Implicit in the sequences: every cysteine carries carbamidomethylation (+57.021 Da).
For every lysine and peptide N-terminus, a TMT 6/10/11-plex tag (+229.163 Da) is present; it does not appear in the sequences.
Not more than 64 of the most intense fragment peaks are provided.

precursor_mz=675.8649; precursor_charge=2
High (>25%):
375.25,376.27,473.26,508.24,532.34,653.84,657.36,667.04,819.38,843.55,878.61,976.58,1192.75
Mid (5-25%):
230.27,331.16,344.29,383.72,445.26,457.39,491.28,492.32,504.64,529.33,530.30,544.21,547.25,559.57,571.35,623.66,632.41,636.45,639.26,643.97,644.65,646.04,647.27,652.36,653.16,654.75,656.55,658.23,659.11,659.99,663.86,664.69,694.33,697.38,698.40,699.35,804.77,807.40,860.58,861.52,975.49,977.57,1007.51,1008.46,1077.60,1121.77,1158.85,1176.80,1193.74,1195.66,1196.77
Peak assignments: [(375.25, "y3"), (547.25, "y5"), (694.33, "y6"), (807.40, "y7"), (878.61, "y8"), (1007.51, "y9"), (344.29, "b1"), (473.26, "b2"), (544.21, "b3"), (657.36, "b4"), (976.58, "b7"), (1077.60, "b8"), (1176.80, "b9"), (529.33, "y5-H2O"), (530.30, "y5-NH3"), (639.26, "b4-H2O"), (843.55, "b6-H2O"), (1158.85, "b9-H2O"), (445.26, "a2"), (667.04, "p-H2O(2+)"), (658.23, "b4+i"), (977.57, "b7+i"), (1008.46, "y9+i")]
Best hit: NEALFGDTVR
Match confidence: 0.99
Other contenders: none close
Modified residues: only the fixed ones; Molecular formula: C56[13C]4H96N15[15N]O19; Bond coverage: 8 of 9; Protein's organism: Paratrimastix pyriformis; Measured neutral mass: 1349.715 Da; Residues the ladder does not order: G6-D7

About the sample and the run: Derived from Paratrimastix pyriformis. Experimental condition: material: cells; tmt channels: differential centrifugation subcellular fractions (LOPIT). Proteolysis was carried out with trypsin. For these measurements the instrument was Orbitrap Fusion and fragmentation was done by CID. Low-resolution MS/MS; allow 0.5 m/z on fragment masses.